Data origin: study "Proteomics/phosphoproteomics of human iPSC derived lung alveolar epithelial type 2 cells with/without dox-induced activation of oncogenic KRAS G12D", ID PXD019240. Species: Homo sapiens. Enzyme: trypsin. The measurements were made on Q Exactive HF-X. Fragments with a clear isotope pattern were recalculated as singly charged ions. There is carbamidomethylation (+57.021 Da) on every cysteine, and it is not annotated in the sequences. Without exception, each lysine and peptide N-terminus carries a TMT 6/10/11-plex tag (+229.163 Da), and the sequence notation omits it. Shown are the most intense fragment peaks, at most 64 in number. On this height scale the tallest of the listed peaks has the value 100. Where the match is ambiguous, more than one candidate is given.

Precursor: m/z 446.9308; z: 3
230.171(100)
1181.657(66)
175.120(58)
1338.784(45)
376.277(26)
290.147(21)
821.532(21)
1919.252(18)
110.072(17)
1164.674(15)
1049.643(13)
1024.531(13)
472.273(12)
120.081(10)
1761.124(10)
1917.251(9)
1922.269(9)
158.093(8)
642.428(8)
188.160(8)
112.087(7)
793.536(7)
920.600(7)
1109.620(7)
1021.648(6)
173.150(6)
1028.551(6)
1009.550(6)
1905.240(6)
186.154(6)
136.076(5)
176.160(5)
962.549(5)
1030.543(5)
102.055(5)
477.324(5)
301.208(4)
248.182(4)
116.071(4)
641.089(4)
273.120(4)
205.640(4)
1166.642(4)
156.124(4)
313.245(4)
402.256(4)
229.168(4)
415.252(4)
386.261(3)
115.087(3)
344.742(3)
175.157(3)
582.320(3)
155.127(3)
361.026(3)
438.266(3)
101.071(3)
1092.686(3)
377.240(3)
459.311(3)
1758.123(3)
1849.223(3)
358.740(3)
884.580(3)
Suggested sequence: FSKVEDR - 0.99
Modifications: only the fixed ones; Elemental formula: C54[13C]8H101N13[15N]2O17; Theoretical neutral mass: 1337.7709 Da; Error: -0.2 ppm; Bond coverage: 6 of 6; From protein: Unconventional myosin-Id (MYO1D, O94832); Residues: 869-875; Protein's organism: Homo sapiens; Neutral mass: 1337.771 Da; Order taken from the database: none
Explained peaks:
175.120	y(1)
290.147	y(2)
438.266	y(5)(2+)
962.549	y(6)
377.240	b(1)
821.532	b(3)
920.600	b(4)
1049.643	b(5)
1164.674	b(6)
158.093	y(1)-NH3
273.120	y(2)-NH3
793.536	a(3)
1021.648	a(5)
1338.784	precursor
102.055	imm E
112.087	imm R-NH3
120.081	imm F
230.171	intact tag